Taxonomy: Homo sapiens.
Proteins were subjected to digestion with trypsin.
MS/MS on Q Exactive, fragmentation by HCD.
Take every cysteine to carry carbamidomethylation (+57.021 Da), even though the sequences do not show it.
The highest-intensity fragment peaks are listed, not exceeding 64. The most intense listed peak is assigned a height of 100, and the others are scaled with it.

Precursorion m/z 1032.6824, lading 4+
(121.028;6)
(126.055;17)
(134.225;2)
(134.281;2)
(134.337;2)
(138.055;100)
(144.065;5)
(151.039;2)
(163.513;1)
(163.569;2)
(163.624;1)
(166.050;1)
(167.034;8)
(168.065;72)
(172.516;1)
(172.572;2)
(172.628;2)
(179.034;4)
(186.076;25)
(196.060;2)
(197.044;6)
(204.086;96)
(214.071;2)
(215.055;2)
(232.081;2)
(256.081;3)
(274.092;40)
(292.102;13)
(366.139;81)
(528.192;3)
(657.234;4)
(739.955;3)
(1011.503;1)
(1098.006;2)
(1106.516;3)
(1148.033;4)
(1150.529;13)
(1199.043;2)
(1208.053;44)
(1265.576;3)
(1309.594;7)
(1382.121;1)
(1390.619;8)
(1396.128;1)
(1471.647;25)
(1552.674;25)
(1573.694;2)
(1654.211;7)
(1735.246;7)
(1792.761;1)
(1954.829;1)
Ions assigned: none made
Suggested sequence: unidentified
Observed mass: 4126.700 Da